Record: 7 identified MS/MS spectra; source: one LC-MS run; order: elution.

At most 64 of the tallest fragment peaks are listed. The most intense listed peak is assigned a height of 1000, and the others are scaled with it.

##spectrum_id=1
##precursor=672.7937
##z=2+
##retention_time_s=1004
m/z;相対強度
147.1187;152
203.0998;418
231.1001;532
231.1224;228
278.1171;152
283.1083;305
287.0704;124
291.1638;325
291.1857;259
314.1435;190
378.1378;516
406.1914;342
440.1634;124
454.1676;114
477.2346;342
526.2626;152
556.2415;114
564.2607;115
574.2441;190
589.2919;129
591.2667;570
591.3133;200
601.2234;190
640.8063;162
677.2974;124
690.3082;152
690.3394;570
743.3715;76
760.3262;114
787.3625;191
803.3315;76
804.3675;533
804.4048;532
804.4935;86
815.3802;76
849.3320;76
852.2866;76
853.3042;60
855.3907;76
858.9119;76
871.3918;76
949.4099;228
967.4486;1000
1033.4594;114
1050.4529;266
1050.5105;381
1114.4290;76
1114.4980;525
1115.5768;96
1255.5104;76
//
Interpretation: TEM[Oxidation]YNVNADGSK
P(correct): 0.99
Alternatives: n/a
Calculated mass: 1343.5663 Da | Explained intensity: 56% | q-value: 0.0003 | Residues whose order the peaks leave open: T1-E2, G10-K12
Assigned peaks:
a2: 203.0998
b2: 231.1001
internal-YN: 278.1171
y3: 291.1638
b3: 378.1378
y4: 406.1914
y5: 477.2346
y6-NH3: 574.2441
y6: 591.2667
b6-CH4SO: 690.3082
y7: 690.3394
y8-NH3: 787.3625
y8: 804.3675
y9-H2O: 949.4099
y9: 967.4486
y10: 1114.4980

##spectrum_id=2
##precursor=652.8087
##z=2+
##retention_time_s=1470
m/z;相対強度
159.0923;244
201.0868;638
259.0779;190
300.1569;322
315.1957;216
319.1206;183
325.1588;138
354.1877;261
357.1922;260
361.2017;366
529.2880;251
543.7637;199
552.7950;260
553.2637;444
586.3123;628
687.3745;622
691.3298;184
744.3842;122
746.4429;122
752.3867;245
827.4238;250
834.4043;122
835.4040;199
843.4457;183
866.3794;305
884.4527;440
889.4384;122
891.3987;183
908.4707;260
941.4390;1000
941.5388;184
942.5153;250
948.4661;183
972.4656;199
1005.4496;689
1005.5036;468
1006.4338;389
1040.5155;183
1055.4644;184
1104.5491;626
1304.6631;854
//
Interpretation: AEVGGGM[Oxidation]TGPAWR
P(correct): 0.99
Alternatives: n/a
Calculated mass: 1303.5979 Da | Explained intensity: 44% | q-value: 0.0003 | Residues whose order the peaks leave open: A1-E2, P10-A11, W12-R13
Assigned peaks:
immonium W: 159.0923
b2: 201.0868
b3: 300.1569
y2: 361.2017
y4: 529.2880
y11-H2O 2+: 543.7637
y5: 586.3123
y6: 687.3745
y8-CH4SO: 827.4238
y7: 834.4043
y9-CH4SO: 884.4527
y8: 891.3987
y9: 948.4661
y10: 1005.4496
y11: 1104.5491

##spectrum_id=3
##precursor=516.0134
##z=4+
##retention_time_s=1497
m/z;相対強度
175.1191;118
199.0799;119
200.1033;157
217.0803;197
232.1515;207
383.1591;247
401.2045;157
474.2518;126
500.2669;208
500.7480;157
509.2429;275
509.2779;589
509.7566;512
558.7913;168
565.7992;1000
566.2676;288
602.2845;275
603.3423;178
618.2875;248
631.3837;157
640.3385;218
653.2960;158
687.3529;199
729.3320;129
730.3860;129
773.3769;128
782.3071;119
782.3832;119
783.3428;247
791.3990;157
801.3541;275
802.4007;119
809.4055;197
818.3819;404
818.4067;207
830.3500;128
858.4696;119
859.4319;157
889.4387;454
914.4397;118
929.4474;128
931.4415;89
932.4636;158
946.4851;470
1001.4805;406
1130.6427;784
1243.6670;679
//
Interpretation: AQEATTSEILAAEDDRGRK
P(correct): 0.90
Alternatives: n/a
Calculated mass: 2060.0134 Da | Explained intensity: 49% | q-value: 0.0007 | Residues whose order the peaks leave open: A1-Q2, E3-T6, S7-E8, A12-D14, D15-K19
Assigned peaks:
b2: 200.1033
internal-SE: 217.0803
b4-NH3: 383.1591
y9-H2O 2+: 500.2669
y9-NH3 2+: 500.7480
y9 2+: 509.2429
y10 2+: 565.7992
b6: 602.2845
y5: 631.3837
y13 2+: 730.3860
b8-NH3: 801.3541
b8: 818.3819
y16-NH3 2+: 858.4696
b9-NH3: 914.4397
y8-NH3: 929.4474
b9: 931.4415
y8: 946.4851
y10: 1130.6427
y11: 1243.6670

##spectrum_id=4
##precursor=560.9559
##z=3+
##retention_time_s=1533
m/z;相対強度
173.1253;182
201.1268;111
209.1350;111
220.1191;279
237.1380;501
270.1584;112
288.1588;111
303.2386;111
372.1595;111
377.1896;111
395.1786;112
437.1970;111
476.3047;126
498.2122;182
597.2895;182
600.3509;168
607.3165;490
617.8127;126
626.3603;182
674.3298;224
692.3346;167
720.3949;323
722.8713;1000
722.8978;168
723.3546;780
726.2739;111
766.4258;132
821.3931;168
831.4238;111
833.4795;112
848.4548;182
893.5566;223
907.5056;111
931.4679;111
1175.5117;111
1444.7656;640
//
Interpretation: VHPIAEADERSPFGR
P(correct): 0.90
Alternatives: n/a
Calculated mass: 1679.8380 Da | Explained intensity: 38% | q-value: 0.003 | Residues whose order the peaks leave open: V1-H2, A5-D8, E9-R15
Assigned peaks:
a2: 209.1350
b2: 237.1380
internal-PIAEAD: 597.2895
y11 2+: 617.8127
y12 2+: 674.3298
y13 2+: 722.8713
y7-NH3: 831.4238
y7: 848.4548
y13: 1444.7656

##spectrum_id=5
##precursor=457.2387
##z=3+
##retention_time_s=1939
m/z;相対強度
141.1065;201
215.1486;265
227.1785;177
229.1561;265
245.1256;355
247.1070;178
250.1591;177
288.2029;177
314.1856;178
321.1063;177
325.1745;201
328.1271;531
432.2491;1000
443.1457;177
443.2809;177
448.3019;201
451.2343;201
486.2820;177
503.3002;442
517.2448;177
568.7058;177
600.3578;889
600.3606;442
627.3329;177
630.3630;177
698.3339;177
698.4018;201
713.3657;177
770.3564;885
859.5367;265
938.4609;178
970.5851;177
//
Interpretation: ITIDPDDPAAVSR
P(correct): 0.90
Alternatives: n/a
Calculated mass: 1368.6885 Da | Explained intensity: 51% | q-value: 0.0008 | Residues whose order the peaks leave open: I1-T2, I3-D7, A10-R13
Assigned peaks:
b2: 215.1486
y2-NH3: 245.1256
y4: 432.2491
internal-DPDD: 443.1457
prec-H2O 3+: 451.2343
y5-NH3: 486.2820
y5: 503.3002
y6: 600.3578
y7-NH3: 698.3339
b7: 770.3564
b9: 938.4609

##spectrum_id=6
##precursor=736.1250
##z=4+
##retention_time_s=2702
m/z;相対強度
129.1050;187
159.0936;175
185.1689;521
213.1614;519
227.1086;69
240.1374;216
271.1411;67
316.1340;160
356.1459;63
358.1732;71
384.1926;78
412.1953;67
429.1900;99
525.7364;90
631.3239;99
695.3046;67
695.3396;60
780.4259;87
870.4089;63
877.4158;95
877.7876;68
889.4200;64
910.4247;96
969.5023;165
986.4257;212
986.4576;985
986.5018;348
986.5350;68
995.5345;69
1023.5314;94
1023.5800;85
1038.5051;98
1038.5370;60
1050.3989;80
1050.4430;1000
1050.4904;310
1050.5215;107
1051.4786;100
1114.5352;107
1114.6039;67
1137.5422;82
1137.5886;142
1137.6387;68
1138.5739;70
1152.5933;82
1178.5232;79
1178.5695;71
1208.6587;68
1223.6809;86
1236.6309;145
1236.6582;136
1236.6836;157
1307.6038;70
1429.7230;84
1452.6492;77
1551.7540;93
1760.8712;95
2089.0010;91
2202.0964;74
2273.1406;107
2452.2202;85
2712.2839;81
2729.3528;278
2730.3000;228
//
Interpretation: VLVNGWAIGRDPAVWEKPEEFM[Oxidation]PER
P(correct): 0.90
Alternatives: n/a
Calculated mass: 2940.4592 Da | Explained intensity: 54% | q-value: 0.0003 | Residues whose order the peaks leave open: V1-L2, N4-W6, G9-D11, P12-W15, P18-E20, F21-R25
Assigned peaks:
immonium W: 159.0936
a2: 185.1689
b2: 213.1614
internal-VNG: 271.1411
internal-PEE: 356.1459
y3-NH3: 384.1926
internal-NGWA: 429.1900
y8 2+: 525.7364
b17 3+: 631.3239
y5: 695.3046
y22 3+: 877.4158
y7-CH4SO: 889.4200
y23 3+: 910.4247
y8-CH4SO: 986.4576
b18-NH3 2+: 986.5350
y8: 1050.4430
b19-H2O 2+: 1050.5215
y9: 1178.5695
y10: 1307.6038
y14: 1760.8712
y17: 2089.0010
y18: 2202.0964
y19: 2273.1406
y21-CH4SO: 2452.2202
y23-NH3: 2712.2839
y23: 2729.3528

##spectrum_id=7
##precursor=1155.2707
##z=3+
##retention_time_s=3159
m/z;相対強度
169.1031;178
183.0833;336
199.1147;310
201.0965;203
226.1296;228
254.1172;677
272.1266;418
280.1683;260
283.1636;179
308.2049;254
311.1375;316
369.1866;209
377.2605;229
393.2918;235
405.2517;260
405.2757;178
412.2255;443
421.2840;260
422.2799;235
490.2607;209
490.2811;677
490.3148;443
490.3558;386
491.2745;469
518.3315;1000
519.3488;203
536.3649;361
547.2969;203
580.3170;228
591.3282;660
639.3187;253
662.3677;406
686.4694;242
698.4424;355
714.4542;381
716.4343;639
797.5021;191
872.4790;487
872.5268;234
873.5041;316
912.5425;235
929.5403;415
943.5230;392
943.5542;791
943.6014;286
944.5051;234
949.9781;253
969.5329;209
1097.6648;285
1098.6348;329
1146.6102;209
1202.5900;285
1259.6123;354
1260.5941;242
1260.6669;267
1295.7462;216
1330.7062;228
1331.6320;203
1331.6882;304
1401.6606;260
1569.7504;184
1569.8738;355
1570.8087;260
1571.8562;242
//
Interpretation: [Acetyl]-ASAPTPPPLLPVTNPAPGSSPAAAGGSDAPIATPAFR
P(correct): 0.90
Alternatives: n/a
Calculated mass: 3462.7783 Da | Explained intensity: 38% | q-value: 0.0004 | Residues whose order the peaks leave open: A1-A3, T5-S20, P21-A22, G26-D28, P30-I31, P34-R37
Assigned peaks:
b2-H2O: 183.0833
b3-H2O: 254.1172
b3: 272.1266
b4: 369.1866
internal-PPPL: 405.2517
internal-PPLL: 421.2840
internal-PTPPP: 490.2607
y4: 490.2811
internal-PPPLL: 518.3315
y5: 591.3282
y6: 662.3677
y8: 872.4790
y9: 943.5230
b10-H2O: 969.5329
y12: 1202.5900
y13: 1259.6123
y14: 1330.7062
y14 M+1: 1331.6882
y15: 1401.6606
y17: 1569.7504

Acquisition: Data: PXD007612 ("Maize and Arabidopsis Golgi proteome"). Organisms in this study: Arabidopsis thaliana and Zea mays. The study compares the proteomes of ER and Golgi membranes isolated by flotation centrifugation from etiolated maize coleoptiles and young Arabidopsis leaves, focusing on cell wall synthesis enzymes. Maize Golgi membranes were further separated by free-flow electrophoresis into fractions to examine how the proteins are distributed across them. The proteins were cleaved with trypsin. For these measurements the instrument was TripleTOF 5600.